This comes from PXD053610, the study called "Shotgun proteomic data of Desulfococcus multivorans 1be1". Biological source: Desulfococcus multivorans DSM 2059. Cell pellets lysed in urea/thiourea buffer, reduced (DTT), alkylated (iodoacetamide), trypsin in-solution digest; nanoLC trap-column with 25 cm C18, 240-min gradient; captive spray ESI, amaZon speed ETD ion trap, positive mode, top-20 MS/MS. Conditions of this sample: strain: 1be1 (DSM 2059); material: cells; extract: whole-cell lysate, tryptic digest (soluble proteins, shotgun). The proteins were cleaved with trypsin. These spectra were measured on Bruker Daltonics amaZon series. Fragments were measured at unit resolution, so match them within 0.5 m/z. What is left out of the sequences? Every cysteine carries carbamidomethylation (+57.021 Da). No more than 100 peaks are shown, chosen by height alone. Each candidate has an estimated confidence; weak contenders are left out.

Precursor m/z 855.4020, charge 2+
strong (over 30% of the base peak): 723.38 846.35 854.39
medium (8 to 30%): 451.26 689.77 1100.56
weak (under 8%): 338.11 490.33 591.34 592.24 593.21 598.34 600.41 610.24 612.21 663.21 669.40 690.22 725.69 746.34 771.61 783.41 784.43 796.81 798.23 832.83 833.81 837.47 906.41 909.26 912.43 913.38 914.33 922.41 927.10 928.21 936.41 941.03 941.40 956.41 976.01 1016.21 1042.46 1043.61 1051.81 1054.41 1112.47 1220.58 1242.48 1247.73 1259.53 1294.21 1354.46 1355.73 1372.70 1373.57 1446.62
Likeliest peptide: YTPTFGMENAFIYR
Est. probability: 99%
PTMs: none; Error: -1.5 ppm; Explained intensity: 59%; Bonds covered: 8 of 13; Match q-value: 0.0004; Observed mass: 1708.789 Da; Residues the ladder does not order: Y1-T2, P3-F5, G6-M7, Y13-R14
Peak annotations: y2 = 338.11, y3 = 451.26, b5-H2O = 592.24, b5-H2O M+1 = 593.21, y4 = 598.34, b5 = 610.24, y5 = 669.40, y12++ = 723.38, y6 = 783.41, b7 = 798.23, precursor-H2O++ = 846.35, y7 = 912.43, y7 M+1 = 913.38, y9 = 1100.56, b10 = 1112.47, b11 = 1259.53, b12-H2O = 1354.46, b12 = 1372.70, b12 M+1 = 1373.57